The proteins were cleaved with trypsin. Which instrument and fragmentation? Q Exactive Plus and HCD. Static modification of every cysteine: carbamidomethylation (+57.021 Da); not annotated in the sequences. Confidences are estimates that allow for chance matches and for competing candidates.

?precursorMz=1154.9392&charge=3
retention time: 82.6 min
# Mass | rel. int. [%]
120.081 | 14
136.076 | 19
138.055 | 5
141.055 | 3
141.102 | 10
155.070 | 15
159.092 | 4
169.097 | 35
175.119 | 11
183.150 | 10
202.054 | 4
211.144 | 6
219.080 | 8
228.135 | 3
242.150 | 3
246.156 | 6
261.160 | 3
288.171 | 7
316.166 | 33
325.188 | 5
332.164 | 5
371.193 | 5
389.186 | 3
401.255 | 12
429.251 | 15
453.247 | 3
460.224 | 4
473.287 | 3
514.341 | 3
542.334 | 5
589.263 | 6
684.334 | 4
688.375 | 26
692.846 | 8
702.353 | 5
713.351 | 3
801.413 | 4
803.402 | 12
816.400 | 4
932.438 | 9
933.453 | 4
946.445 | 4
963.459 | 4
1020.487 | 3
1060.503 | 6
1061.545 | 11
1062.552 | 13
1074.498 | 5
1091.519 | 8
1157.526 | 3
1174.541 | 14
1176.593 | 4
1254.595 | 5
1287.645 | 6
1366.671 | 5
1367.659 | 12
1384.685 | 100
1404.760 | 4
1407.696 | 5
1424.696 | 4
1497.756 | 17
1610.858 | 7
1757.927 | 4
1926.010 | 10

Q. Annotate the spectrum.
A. 175.119 is y1 +R, 246.156 is y2 +A, 473.287 is y4 +NL, 688.375 is y6 +NT, 803.402 is y7 +D, 932.438 is y8 +E, 1060.503 is y9 +Q, 1174.541 is y10 +N, 1287.645 is y11 +L, 1384.685 is y12 +P, 692.846 is y12++, 1497.756 is y13 +L, 1610.858 is y14 +L, 1757.927 is y15 +F, 1926.010 is y17 +PA, 219.080 is b2 +AM[Oxidation], 332.164 is b3 +L, 460.224 is b4 +Q, 589.263 is b5 +E, 702.353 is b6 +L, 816.400 is b7 +N, 963.459 is b8 +F, 1020.487 is b9 +G, 1091.519 is b10 +A, 1254.595 is b11 +Y, 1367.659 is b12 +L, 1424.696 is b13 +G, 1157.526 is y10-NH3, 1366.671 is y12-H2O, 684.334 is b6-H2O, 946.445 is b8-NH3, 1074.498 is b10-NH3, 141.102 is int PA-CO, 169.097 is int PA, 183.150 is int LP-CO, 211.144 is int LP, 228.135 is int LN, 242.150 is int LQ, 261.160 is int FL, 316.166 is int PAF, 325.188 is int PLN, 371.193 is int LQE, 389.186 is int M[Oxidation]LQ, 429.251 is int LPAF, 453.247 is int PLNQ, 542.334 is int PAFLL, 120.081 is imm(F), 136.076 is imm(Y)

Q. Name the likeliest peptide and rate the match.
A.
* AM[Oxidation]LQELNFGAYLGLPAFLLPLNQEDNTNLAR	0.99

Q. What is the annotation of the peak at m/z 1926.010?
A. The ion y17 accounts for m/z 1926.010: the last 17 residues (PAFLLPLNQEDNTNLAR), charge 1+.

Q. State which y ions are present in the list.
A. y1, y2, y4, y6, y7, y8, y9, y10, y11, y12, y13, y14, y15 and y17.